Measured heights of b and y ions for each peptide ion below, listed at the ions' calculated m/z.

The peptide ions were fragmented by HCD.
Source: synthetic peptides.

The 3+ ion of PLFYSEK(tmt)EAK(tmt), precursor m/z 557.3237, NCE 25
211.144=30 <b2+>
358.213=13 <b3+>
376.276=23 <y1+>
447.313=8 <y2+>
467.310=8 <y4++>
521.276=6 <b4+>
531.832=13 <y5++>
547.808=8 <b7++>
575.348=42 <y6++>
576.355=17 <y3+>
612.329=6 <b8++>
647.848=4 <b9++>
656.879=49 <y7++>
730.414=100 <y8++>
786.956=19 <y9++>

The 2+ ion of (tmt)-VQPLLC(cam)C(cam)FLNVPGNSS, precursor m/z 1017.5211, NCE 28
307.125=2 <y3+>
329.239=2 <b1+>
457.297=6 <b2+>
461.199=100 <y5+>
560.267=5 <y6+>
667.434=5 <b4+>
780.518=9 <b5+>
940.549=5 <b6+>
1100.579=4 <b7+>
1247.648=6 <b8+>
1360.732=8 <b9+>
1474.775=19 <b10+>
1573.843=41 <b11+>

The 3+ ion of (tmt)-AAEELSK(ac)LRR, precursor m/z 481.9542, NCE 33
166.114=3 <y2++>
175.119=52 <y1+>
301.207=8 <b1+>
307.708=5 <y4++>
331.220=2 <y2+>
351.224=6 <y5++>
372.244=19 <b2+>
407.767=70 <y6++>
444.304=5 <y3+>
472.288=35 <y7++>
501.287=57 <b3+>
572.328=7 <y9++>
630.330=100 <b4+>
635.372=42 <b9++>
701.442=6 <y5+>
743.414=17 <b5+>
830.446=7 <b6+>
1000.551=4 <b7+>
1113.635=2 <b8+>

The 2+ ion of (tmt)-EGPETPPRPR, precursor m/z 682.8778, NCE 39
175.119=15 <y1+>
272.172=50 <y2+>
359.213=100 <b1+>
362.217=5 <y6++>
416.234=39 <b2+>
503.775=46 <y9++>
513.287=5 <b3+>
547.296=34 <b8++>
595.822=14 <b9++>
622.378=44 <y5+>
642.330=78 <b4+>
723.426=34 <y6+>
743.377=60 <b5+>
949.521=12 <y8+>
1006.543=43 <y9+>
1093.584=9 <b8+>

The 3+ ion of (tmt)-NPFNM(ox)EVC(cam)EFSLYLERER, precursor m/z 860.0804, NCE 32
175.119=48 <y1+>
230.635=37 <y3++>
304.162=8 <y2+>
344.213=100 <b1+>
351.698=7 <y5++>
433.230=7 <y6++>
441.266=4 <b2+>
460.263=9 <y3+>
533.288=6 <y8++>
588.334=22 <b3+>
606.822=35 <y9++>
671.344=7 <y10++>
702.389=30 <y5+>
751.359=9 <y11++>
800.893=27 <y12++>
849.413=10 <b5+>
938.932=2 <y14++>
978.455=19 <b6+>
995.953=4 <y15++>
1065.569=9 <y8+>
1077.524=24 <b7+>
1118.014=41 <y17++>
1202.561=14 <b17++>
1237.554=3 <b8+>
1341.680=4 <y10+>
1366.597=4 <b9+>
1501.710=5 <y11+>

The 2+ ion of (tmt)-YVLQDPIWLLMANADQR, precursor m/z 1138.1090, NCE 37
175.119=14 <y1+>
303.178=100 <y2+>
393.234=80 <b1+>
418.204=3 <y3+>
489.242=4 <y4+>
492.302=65 <b2+>
603.284=4 <y5+>
605.386=34 <b3+>
674.322=8 <y6+>
733.445=21 <b4+>
805.362=8 <y7+>
848.472=78 <b5+>
918.446=9 <y8+>
945.524=6 <b6+>
1031.530=10 <y9+>
1058.608=21 <b7+>
1217.609=11 <y10+>
1244.688=7 <b8+>
1330.694=2 <y11+>
1357.772=5 <b9+>
1427.746=93 <y12+>
1470.856=2 <b10+>
1542.773=7 <y13+>
1670.832=5 <y14+>
1783.916=5 <y15+>
1882.984=3 <y16+>

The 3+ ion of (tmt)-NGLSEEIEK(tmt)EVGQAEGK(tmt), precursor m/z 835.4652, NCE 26
344.213=22 <b1+>
376.276=14 <y1+>
401.235=8 <b2+>
433.297=49 <y2+>
514.319=19 <b3+>
562.340=22 <y3+>
601.351=5 <b4+>
633.377=27 <y4+>
702.417=59 <y9++>
729.914=32 <b9++>
766.938=19 <y10++>
794.435=89 <b10++>
818.457=65 <y6+>
823.480=32 <y11++>
843.969=100 <b11++>
859.436=22 <b6+>
872.480=32 <b12++>
888.001=24 <y12++>
917.525=27 <y7+>
936.509=43 <b13++>
952.522=5 <y13++>
972.028=30 <b14++>
972.520=38 <b7+>
996.039=24 <y14++>
1036.549=49 <b15++>
1046.568=11 <y8+>
1052.581=5 <y15++>
1081.091=24 <y16++>

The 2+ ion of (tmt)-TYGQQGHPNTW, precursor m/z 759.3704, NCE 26
306.145=5 <y2+>
331.218=3 <b1+>
420.188=2 <y3+>
494.281=2 <b2+>
501.254=16 <b7++>
517.241=51 <y4+>
549.780=3 <b8++>
551.303=2 <b3+>
606.802=28 <b9++>
654.299=3 <y5+>
657.325=22 <b10++>
679.361=5 <b4+>
711.321=3 <y6+>
807.420=10 <b5+>
864.441=19 <b6+>
1001.500=100 <b7+>
1024.459=2 <y9+>
1187.523=2 <y10+>

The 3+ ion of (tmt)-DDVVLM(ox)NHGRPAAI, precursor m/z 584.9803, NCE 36
132.102=9 <y1+>
203.139=4 <y2+>
345.197=4 <b1+>
361.209=27 <y7++>
371.229=8 <y4+>
418.230=8 <y8++>
460.224=38 <b2+>
491.748=7 <y9++>
527.330=4 <y5+>
548.290=7 <y10++>
559.292=74 <b3+>
584.352=73 <y6+>
597.824=2 <y11++>
658.361=100 <b4+>
691.856=6 <b10++>
721.410=28 <y7+>
771.445=40 <b5+>
775.901=3 <b12++>
811.420=4 <b13++>
835.453=27 <y8+>
918.480=23 <b6+>
982.489=6 <y9+>
1095.573=3 <y10+>

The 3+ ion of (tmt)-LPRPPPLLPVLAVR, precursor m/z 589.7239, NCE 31
175.119=74 <y1+>
274.187=2 <y2+>
298.708=72 <b3++>
327.719=32 <y6++>
343.254=38 <b1+>
345.224=3 <y3+>
347.234=6 <b4++>
384.261=6 <y7++>
395.760=5 <b5++>
444.287=4 <b6++>
458.309=13 <y4+>
489.329=5 <y9++>
500.829=20 <b7++>
537.855=28 <y10++>
557.377=75 <y5+>
586.382=52 <y11++>
596.408=36 <b3+>
605.897=10 <b9++>
654.430=93 <y6+>
655.432=91 <b10++>
711.974=61 <b11++>
712.959=59 <y13++>
747.492=100 <b12++>
767.514=17 <y7+>
797.026=37 <b13++>
880.598=10 <y8+>
977.651=30 <y9+>
1000.651=8 <b7+>
1074.703=11 <y10+>
1113.735=18 <b8+>
1171.756=45 <y11+>